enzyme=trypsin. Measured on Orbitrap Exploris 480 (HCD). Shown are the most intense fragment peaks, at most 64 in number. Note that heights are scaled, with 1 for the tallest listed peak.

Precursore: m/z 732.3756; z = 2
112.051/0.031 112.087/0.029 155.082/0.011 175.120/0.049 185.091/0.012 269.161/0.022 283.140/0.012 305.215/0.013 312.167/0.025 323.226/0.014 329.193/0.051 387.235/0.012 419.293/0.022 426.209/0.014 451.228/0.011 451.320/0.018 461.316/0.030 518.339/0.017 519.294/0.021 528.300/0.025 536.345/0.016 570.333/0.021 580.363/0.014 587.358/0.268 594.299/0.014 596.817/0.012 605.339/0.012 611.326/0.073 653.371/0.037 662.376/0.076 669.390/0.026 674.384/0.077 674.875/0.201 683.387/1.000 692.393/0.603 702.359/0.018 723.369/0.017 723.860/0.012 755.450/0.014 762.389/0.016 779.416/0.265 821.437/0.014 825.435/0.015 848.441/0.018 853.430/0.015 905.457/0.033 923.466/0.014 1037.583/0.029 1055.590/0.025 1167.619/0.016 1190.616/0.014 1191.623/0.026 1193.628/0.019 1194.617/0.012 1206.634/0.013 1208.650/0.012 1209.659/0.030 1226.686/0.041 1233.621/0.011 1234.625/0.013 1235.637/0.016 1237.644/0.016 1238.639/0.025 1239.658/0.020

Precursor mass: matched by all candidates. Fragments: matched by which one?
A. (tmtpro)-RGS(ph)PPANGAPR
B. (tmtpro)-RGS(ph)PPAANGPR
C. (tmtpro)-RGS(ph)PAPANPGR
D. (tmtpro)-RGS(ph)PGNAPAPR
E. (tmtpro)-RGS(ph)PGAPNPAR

Which one? C, (tmtpro)-RGS(ph)PAPANPGR. b and y ions with a match: 4 for A, 5 for B, 7 for C, 4 for D and 4 for E.

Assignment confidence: 99%
Peak annotations: 175.120 is y1; 329.193 is y3; 611.326 is y6; 779.416 is y8; 461.316 is b1; 518.339 is b2; 853.430 is b5; 312.167 is y3-17; 426.209 is y4-17; 594.299 is y6-17; 762.389 is y8-17; 848.441 is y9-98; 905.457 is y10-98; 587.358 is b3-98; 755.450 is b5-98; 1037.583 is b8-98; 519.294 is b8-98(2+); 825.435 is a5; 683.387 is precursor-98(2+); 723.369 is precursor-18(2+); 723.860 is precursor-17(2+); 155.082 is internal PG; 283.140 is internal PAN; 451.228 is internal PAPAN; 112.087 is imm. R-17; 305.215 is tag ion